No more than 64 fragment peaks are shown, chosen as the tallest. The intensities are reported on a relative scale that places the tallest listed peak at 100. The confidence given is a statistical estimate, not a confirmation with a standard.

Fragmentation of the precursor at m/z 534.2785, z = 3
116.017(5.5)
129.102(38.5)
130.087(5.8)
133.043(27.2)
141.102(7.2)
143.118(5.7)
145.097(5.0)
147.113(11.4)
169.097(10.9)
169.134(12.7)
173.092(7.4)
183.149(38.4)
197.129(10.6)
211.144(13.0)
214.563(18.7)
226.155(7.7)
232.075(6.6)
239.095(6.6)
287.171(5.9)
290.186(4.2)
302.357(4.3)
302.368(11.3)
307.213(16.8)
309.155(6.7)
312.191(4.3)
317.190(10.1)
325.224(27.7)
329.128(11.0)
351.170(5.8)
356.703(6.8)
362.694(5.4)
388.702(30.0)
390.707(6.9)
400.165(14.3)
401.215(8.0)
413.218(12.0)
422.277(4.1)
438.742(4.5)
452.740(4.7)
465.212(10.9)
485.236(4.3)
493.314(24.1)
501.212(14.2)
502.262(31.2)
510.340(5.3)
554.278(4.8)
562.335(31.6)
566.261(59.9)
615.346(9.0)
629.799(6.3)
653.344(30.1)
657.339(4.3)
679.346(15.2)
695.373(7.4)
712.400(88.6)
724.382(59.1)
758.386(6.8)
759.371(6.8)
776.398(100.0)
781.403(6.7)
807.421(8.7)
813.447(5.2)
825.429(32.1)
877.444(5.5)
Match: KPVPAC[Carbamidomethyl]ATPITNGM[Oxidation]K
Match probability: 99%
Close rivals: none close
Mods: carbamidomethylation on C6 and oxidation on M14 | Molecular formula: C68H117N19O21S2 | Precursor error: +1.5 ppm | Intensity explained: 85% | Cleavages seen: 12 of 14 | Neutral mass: 1599.814 Da | Residues whose order the peaks leave open: K1-P2, G13-M14
Peak assignments: 147.11 = y1, 351.17 = y3, 465.21 = y4, 566.26 = y5, 679.35 = y6, 776.40 = y7, 388.70 = y7^2, 877.44 = y8, 226.16 = b2, 325.22 = b3, 422.28 = b4, 493.31 = b5, 653.34 = b6, 724.38 = b7, 362.69 = b7^2, 825.43 = b8, 413.22 = b8^2, 129.10 = y1-H2O, 130.09 = y1-NH3, 287.17 = y3-CH4SO, 401.22 = y4-CH4SO, 502.26 = y5-CH4SO, 615.35 = y6-CH4SO, 712.40 = y7-CH4SO, 758.39 = y7-H2O, 759.37 = y7-NH3, 356.70 = y7-CH4SO^2, 813.45 = y8-CH4SO, 629.80 = y12-H2O^2, 307.21 = b3-H2O, 807.42 = b8-H2O, 452.74 = b9-H2O^2, 141.10 = int(PA-CO), 145.10 = int(AT-CO), 169.10 = int(PA), 169.13 = int(PV-CO), 173.09 = int(AT), 183.15 = int(PI-CO), 197.13 = int(PV), 211.14 = int(PI), 232.08 = int(AC[Carbamidomethyl]), 312.19 = int(TPI), 329.13 = int(PAC[Carbamidomethyl]), 400.17 = int(PAC[Carbamidomethyl]A), 501.21 = int(PAC[Carbamidomethyl]AT), 133.04 = C(cam) immonium

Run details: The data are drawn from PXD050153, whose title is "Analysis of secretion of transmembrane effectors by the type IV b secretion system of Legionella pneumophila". Taxonomy: Legionella pneumophila. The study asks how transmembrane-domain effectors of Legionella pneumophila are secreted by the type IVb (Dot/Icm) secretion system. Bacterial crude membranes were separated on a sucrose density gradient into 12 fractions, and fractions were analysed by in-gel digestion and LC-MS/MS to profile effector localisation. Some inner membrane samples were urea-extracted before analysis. Digest: trypsin. Fragment spectra were generated by HCD and measured on Q Exactive.